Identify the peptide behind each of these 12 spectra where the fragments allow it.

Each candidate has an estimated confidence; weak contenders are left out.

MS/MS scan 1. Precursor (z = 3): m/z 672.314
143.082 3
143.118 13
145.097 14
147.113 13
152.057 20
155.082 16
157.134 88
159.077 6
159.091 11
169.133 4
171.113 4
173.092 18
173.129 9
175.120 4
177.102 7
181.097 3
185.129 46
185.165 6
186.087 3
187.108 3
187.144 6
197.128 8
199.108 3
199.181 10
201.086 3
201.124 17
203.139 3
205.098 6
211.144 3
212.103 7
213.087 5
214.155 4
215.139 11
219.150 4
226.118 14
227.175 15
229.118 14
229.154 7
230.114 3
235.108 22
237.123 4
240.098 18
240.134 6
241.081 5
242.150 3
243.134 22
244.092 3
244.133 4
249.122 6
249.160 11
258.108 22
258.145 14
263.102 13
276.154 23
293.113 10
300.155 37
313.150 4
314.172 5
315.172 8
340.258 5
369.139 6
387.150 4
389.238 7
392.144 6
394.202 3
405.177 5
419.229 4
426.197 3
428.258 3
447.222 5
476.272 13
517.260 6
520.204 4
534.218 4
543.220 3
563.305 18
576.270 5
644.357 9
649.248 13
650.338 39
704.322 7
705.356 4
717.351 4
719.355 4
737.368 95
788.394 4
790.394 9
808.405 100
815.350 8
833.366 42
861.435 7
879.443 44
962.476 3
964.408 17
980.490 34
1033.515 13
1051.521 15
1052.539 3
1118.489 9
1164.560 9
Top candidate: ALDFEQEMATAASSSSLEK
Estimated confidence: 99%
Molecular formula: C84H135N21O34S
Measured neutral mass: 2013.920 Da
Ions assigned: 147.11 = y1, 276.15 = y2, 389.24 = y3, 476.27 = y4, 563.31 = y5, 650.34 = y6, 737.37 = y7, 808.41 = y8, 879.44 = y9, 980.49 = y10, 1051.52 = y11, 185.13 = b2, 300.16 = b3, 447.22 = b4, 576.27 = b5, 704.32 = b6, 833.37 = b7, 964.41 = b8, 258.15 = y2-18, 719.36 = y7-18, 790.39 = y8-18, 861.44 = y9-18, 962.48 = y10-18, 1033.52 = y11-18, 517.26 = y11-18(2+), 1164.56 = y12-18, 815.35 = b7-18, 1118.49 = b10-18, 157.13 = a2, 419.23 = a4, 143.08 = int(AA), 145.10 = int(AT-28), 155.08 = int(AT-18), 159.08 = int(AS), 173.09 = int(AT), 173.13 = int(SL-28), 201.12 = int(SL), 212.10 = int(AAS-18), 215.14 = int(LE-28), 229.12 = int(LD), 230.11 = int(AAS), 235.11 = int(DF-28), 240.10 = int(EQ-18), 243.13 = int(LE), 258.11 = int(EQ), 263.10 = int(DF), 369.14 = int(EQE-18), 387.15 = int(EQE), 392.14 = int(DFE), 405.18 = int(FEQ), 520.20 = int(DFEQ), 534.22 = int(FEQE)

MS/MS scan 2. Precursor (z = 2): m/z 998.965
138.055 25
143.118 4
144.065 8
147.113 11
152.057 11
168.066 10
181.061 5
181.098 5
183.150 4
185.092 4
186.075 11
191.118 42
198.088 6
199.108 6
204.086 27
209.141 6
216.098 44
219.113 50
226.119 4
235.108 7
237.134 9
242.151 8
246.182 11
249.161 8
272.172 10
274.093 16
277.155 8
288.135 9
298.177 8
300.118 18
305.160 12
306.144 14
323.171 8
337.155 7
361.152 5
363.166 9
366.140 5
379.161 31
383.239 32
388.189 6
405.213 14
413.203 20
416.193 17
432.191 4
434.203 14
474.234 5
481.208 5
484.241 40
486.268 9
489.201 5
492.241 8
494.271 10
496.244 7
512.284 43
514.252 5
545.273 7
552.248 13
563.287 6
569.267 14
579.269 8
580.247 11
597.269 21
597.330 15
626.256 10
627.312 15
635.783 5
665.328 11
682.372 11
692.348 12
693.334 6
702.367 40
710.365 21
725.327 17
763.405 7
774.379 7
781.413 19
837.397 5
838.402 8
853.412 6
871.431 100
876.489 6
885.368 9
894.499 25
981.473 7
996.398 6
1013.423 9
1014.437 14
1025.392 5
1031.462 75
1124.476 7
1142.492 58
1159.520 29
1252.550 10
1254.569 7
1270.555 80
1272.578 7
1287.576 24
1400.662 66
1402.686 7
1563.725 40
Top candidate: AFSQYLQQC(+57.02)PFDEHVK
Estimated confidence: 99%
Molecular formula: C90H129N23O27S
Organism: Bos taurus
Measured neutral mass: 1995.915 Da
Ions assigned: 147.11 = y1, 246.18 = y2, 383.24 = y3, 512.28 = y4, 627.31 = y5, 774.38 = y6, 871.43 = y7, 1031.46 = y8, 1159.52 = y9, 1287.58 = y10, 1400.66 = y11, 1563.73 = y12, 219.11 = b2, 306.14 = b3, 434.20 = b4, 597.27 = b5, 838.40 = b7, 494.27 = y4-18, 853.41 = y7-18, 1014.44 = y8-17, 1142.49 = y9-17, 1270.56 = y10-17, 635.78 = y10-17(2+), 837.40 = y13-18(2+), 288.14 = b3-18, 416.19 = b4-18, 191.12 = a2, 198.09 = int(SQ-18), 209.14 = int(HV-28), 216.10 = int(SQ), 235.11 = int(FS), 237.13 = int(HV), 242.15 = int(LQ), 249.16 = int(YL-28), 277.16 = int(YL), 361.15 = int(SQY-18), 363.17 = int(FSQ), 379.16 = int(SQY), 405.21 = int(QYL), 489.20 = int(PFDE), 492.24 = int(SQYL), 626.26 = int(PFDEH), 725.33 = int(PFDEHV)

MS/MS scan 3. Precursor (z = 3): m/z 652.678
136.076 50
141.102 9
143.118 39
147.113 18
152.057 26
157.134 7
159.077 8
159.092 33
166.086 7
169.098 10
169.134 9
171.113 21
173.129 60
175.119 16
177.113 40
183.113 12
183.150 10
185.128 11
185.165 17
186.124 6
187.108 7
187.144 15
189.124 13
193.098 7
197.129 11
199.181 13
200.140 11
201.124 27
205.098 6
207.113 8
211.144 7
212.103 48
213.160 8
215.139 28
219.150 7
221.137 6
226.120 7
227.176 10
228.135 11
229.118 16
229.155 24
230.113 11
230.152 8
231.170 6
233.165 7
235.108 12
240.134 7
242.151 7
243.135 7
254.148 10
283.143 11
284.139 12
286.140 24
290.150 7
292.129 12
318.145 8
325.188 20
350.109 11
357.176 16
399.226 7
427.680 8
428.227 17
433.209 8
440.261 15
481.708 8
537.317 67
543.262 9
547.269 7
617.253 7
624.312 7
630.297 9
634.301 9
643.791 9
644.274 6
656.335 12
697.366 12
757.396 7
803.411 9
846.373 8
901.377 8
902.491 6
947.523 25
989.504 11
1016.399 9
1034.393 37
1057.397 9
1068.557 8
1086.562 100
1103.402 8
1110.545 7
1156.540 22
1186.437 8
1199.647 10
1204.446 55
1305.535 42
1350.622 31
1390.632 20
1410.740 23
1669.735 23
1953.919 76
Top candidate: unknown
Measured neutral mass: 1955.012 Da

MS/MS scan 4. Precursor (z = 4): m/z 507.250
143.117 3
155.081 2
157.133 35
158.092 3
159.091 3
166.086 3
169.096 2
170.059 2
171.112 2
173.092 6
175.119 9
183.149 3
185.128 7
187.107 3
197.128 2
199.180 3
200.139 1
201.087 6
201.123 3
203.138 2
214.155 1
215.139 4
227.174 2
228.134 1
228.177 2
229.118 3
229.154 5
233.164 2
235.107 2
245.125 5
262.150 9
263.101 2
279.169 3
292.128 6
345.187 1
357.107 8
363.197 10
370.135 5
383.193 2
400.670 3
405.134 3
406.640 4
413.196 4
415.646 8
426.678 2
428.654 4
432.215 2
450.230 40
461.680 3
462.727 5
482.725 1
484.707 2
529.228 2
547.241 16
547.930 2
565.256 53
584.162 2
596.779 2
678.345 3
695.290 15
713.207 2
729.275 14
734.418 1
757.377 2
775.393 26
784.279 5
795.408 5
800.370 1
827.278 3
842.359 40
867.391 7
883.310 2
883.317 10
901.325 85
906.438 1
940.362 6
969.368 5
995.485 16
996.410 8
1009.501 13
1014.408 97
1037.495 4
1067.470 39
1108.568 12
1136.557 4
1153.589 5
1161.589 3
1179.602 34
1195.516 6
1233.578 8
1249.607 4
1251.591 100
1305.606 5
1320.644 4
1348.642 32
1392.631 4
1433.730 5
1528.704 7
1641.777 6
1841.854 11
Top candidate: unidentified
Measured neutral mass: 2024.971 Da

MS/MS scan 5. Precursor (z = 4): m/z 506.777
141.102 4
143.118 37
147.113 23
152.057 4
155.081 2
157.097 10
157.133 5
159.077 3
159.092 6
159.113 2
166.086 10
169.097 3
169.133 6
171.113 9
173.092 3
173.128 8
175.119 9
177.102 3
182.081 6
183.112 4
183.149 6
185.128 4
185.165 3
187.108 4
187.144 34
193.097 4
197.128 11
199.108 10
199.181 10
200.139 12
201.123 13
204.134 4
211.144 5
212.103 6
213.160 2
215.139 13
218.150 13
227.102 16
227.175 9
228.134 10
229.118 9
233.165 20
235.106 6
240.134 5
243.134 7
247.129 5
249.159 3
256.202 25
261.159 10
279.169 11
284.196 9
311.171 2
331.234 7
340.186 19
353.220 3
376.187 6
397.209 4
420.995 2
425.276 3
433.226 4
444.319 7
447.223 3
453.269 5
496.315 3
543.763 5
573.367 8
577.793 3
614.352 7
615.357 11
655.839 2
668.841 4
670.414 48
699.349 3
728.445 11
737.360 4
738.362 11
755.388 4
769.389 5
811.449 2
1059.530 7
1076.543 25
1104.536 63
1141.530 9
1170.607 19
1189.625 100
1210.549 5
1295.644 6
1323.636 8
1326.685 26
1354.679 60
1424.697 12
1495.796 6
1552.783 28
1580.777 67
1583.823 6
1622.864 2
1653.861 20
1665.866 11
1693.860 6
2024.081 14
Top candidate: no peptide assigned
Measured neutral mass: 2023.079 Da

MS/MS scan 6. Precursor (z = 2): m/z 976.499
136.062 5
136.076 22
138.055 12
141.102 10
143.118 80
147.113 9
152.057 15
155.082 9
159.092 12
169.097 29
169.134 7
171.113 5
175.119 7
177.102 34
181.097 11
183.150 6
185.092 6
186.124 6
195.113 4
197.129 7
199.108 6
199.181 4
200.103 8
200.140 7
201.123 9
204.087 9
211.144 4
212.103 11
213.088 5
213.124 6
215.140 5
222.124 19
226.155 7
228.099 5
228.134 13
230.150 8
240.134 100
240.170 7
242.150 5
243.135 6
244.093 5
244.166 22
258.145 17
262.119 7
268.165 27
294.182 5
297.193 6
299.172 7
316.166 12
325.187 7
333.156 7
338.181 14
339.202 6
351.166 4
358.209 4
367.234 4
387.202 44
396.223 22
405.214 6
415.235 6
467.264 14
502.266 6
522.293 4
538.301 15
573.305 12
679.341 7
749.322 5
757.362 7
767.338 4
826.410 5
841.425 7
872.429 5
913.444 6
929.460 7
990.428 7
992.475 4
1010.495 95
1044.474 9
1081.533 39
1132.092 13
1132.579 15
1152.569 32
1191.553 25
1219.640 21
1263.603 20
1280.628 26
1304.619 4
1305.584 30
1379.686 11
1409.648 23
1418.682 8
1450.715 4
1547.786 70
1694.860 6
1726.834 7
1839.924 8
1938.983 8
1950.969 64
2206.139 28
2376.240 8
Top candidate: (+57.02)-ISFPAVQAAPSFSNSFPK
Estimated confidence: 90%
Molecular formula: C91H134N22O26
Organism: Mus musculus
Measured neutral mass: 1950.983 Da
Ions assigned: 147.11 = y1, 244.17 = y2, 679.34 = y6, 826.41 = y7, 913.44 = y8, 1010.50 = y9, 1081.53 = y10, 1152.57 = y11, 1280.63 = y12, 1379.69 = y13, 1547.79 = y15, 1694.86 = y16, 171.11 = b1, 258.15 = b2, 405.21 = b3, 502.27 = b4, 573.31 = b5, 226.16 = y2-18, 1263.60 = y12-17, 240.13 = b2-18, 387.20 = b3-18, 143.12 = a1, 230.15 = a2, 141.10 = int(PA-28), 169.10 = int(PA), 185.09 = int(PS), 200.10 = int(QA), 200.14 = int(VQ-28), 228.13 = int(VQ), 268.17 = int(PAV), 299.17 = int(AVQ), 316.17 = int(FPA), 396.22 = int(PAVQ), 415.24 = int(FPAV), 467.26 = int(PAVQA), 538.30 = int(PAVQAA)

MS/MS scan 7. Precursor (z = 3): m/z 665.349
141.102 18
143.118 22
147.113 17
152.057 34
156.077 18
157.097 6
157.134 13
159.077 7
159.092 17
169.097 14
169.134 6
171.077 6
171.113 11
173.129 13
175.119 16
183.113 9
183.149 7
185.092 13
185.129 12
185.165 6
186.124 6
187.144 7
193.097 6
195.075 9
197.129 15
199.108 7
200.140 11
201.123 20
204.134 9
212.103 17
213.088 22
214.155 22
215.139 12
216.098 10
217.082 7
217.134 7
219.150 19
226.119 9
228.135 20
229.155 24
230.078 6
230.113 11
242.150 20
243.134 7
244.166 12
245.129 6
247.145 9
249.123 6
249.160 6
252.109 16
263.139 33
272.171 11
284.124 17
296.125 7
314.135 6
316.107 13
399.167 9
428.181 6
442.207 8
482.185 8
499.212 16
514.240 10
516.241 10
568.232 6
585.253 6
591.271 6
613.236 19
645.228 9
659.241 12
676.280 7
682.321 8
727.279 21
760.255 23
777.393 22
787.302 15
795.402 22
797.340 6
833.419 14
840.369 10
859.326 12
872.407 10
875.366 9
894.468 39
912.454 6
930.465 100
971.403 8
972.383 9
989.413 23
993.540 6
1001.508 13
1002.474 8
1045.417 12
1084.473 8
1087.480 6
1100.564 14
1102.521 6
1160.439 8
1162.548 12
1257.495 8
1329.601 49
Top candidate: GIHTGESIVVAPSQTLNDR
Estimated confidence: 90%
Molecular formula: C84H140N26O30
Organism: Mus musculus
Measured neutral mass: 1993.025 Da
Ions assigned: 175.12 = y1, 833.42 = y7, 930.47 = y8, 1001.51 = y9, 1100.56 = y10, 912.45 = y17(2+), 171.11 = b2, 682.32 = b7, 795.40 = b8, 894.47 = b9, 993.54 = b10, 777.39 = b8-18, 143.12 = a2

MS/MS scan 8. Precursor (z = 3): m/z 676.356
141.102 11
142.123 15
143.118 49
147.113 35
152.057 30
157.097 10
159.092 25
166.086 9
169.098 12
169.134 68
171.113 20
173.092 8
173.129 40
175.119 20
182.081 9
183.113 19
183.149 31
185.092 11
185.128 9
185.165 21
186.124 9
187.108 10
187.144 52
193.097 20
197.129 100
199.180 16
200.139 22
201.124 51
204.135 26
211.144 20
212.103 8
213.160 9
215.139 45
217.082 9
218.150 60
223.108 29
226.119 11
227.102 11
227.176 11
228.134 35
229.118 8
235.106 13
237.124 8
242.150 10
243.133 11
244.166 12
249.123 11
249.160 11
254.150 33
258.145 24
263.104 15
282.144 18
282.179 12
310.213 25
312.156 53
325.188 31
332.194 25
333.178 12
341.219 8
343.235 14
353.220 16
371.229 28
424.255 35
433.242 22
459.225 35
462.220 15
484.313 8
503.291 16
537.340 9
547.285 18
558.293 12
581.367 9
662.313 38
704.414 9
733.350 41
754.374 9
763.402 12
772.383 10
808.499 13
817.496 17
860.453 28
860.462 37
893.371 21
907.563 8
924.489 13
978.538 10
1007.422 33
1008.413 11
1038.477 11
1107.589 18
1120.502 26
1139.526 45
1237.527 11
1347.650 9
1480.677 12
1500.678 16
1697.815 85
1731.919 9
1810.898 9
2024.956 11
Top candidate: not identified
Measured neutral mass: 2026.046 Da

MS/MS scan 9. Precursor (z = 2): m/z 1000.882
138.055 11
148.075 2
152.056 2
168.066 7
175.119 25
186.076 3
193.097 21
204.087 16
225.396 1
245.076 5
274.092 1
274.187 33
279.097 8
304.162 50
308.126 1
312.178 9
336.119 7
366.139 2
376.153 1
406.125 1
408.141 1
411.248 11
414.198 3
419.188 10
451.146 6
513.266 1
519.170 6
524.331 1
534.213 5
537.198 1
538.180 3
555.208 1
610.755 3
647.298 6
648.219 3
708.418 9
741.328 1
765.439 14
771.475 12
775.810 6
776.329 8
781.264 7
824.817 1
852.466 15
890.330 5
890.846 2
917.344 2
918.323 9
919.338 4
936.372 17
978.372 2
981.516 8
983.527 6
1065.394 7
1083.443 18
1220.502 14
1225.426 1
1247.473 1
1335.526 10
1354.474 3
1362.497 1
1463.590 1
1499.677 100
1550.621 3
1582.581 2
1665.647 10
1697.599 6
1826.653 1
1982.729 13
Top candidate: (+57.02)-YDDSQDHFC(+57.02)ELDDER
Estimated confidence: 85%
Next best: something unlisted, 15%
Molecular formula: C81H113N23O35S
Organism: Mus musculus
Measured neutral mass: 1999.749 Da
Ions assigned: 175.12 = y1, 304.16 = y2, 419.19 = y3, 534.21 = y4, 647.30 = y5, 936.37 = y7, 1083.44 = y8, 1220.50 = y9, 610.76 = y9(2+), 1335.53 = y10, 1463.59 = y11, 1550.62 = y12, 775.81 = y12(2+), 1665.65 = y13, 890.85 = y14(2+), 336.12 = b2, 451.15 = b3, 538.18 = b4, 781.26 = b6, 918.32 = b7, 1065.39 = b8, 1225.43 = b9, 1354.47 = b10, 1582.58 = b12, 1697.60 = b13, 1826.65 = b14, 919.34 = y7-17, 824.82 = y13-17(2+), 648.22 = b5-18, 193.10 = a1, 308.13 = a2, 890.33 = a7, 245.08 = int(DE)

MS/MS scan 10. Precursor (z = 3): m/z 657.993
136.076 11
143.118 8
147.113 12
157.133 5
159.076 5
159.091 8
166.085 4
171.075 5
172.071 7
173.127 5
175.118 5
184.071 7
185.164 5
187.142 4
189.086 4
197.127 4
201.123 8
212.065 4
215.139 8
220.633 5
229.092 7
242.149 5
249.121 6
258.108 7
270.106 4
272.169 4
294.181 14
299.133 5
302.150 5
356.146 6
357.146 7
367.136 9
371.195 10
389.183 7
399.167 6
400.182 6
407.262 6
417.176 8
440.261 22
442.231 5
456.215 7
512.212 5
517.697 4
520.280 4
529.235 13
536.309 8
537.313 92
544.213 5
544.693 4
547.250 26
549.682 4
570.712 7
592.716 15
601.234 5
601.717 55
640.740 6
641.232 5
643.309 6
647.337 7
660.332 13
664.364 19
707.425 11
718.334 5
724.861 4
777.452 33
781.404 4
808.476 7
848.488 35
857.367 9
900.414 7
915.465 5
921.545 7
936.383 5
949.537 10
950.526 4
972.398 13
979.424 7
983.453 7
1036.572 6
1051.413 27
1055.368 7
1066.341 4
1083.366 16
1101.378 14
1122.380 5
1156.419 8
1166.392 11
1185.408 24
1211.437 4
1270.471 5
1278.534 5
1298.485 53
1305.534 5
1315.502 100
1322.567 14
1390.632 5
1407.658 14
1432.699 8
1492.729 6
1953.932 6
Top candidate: unknown
Measured neutral mass: 1970.957 Da

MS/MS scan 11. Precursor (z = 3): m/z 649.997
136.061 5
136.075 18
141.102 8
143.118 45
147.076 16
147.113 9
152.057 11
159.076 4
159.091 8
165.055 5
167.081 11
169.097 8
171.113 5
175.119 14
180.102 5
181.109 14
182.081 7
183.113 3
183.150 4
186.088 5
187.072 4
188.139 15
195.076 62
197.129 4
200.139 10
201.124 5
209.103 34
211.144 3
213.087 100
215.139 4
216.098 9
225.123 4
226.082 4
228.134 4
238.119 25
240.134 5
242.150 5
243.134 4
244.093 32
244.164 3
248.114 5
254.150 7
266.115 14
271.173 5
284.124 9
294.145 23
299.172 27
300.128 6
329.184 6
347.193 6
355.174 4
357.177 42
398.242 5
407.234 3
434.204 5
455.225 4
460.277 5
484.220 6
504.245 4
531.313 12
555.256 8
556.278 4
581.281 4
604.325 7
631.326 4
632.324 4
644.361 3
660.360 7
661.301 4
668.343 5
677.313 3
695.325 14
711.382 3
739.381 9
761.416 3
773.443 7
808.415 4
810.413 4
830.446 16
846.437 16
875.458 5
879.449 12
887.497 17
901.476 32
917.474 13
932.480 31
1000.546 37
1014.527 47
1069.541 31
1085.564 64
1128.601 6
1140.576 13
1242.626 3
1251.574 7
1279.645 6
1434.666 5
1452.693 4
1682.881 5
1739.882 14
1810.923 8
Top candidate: HAGPFANIAHGNSSIIADR
Estimated confidence: 99%
Molecular formula: C84H130N28O26
Organism: Mus musculus
Measured neutral mass: 1946.969 Da
Ions assigned: 175.12 = y1, 761.42 = y7, 875.46 = y8, 932.48 = y9, 1069.54 = y10, 1140.58 = y11, 1739.88 = y17, 1810.92 = y18, 209.10 = b2, 581.28 = b6, 695.33 = b7, 808.42 = b8, 879.45 = b9, 329.18 = y6-17(2+), 248.11 = b3-18, 677.31 = b7-18, 181.11 = a2

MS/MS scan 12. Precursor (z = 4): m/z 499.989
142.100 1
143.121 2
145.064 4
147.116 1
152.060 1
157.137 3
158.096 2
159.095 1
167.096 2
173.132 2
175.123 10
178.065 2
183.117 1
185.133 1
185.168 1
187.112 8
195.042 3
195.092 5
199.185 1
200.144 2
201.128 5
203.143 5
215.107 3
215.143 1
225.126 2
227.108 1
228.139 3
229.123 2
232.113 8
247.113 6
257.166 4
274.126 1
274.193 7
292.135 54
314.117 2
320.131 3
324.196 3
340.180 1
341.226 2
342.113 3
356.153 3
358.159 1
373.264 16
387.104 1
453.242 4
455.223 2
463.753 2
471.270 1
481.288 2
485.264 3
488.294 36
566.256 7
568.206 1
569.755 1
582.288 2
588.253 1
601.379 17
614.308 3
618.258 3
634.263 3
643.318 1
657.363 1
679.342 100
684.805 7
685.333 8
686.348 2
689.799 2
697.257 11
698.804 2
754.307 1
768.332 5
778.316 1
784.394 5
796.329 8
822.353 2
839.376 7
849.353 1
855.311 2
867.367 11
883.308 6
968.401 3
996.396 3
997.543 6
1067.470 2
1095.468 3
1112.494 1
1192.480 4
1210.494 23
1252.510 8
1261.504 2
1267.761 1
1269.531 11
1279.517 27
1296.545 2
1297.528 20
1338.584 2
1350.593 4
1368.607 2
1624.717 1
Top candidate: GHYTEGAELVDSVLDVVR and a potassium ion in place of a proton (+37.956 Da), position not fixed by the fragments
Estimated confidence: 40%
Next best: something unlisted, 60%
Measured neutral mass: 1995.927 Da
Ions assigned: 175.12 = y1, 274.19 = y2, 373.26 = y3, 488.29 = y4, 601.38 = y5, 195.09 = b2, 358.16 = b3, 342.11 = b6(2+), 883.31 = b8, 996.40 = b9, 1095.47 = b10, 1210.49 = b11, 1297.53 = b12, 698.80 = b13(2+), 1624.72 = b15, 158.10 = y1-17, 257.17 = y2-17, 471.27 = y4-17, 1192.48 = b11-18, 1279.52 = b12-18, 689.80 = b13-18(2+), 167.10 = a2, 855.31 = a8, 968.40 = a9, 1067.47 = a10, 1269.53 = a12

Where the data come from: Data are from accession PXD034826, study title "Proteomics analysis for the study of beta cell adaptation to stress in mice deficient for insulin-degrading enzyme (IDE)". The sample comes from Mus musculus. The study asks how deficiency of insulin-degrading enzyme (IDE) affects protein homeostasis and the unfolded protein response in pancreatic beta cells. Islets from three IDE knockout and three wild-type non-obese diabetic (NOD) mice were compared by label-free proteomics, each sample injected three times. The proteins were cleaved with trypsin. The spectra were recorded on timsTOF. The peak lists were processed by MaxQuant, which moves fragments of known charge to their 1+ m/z.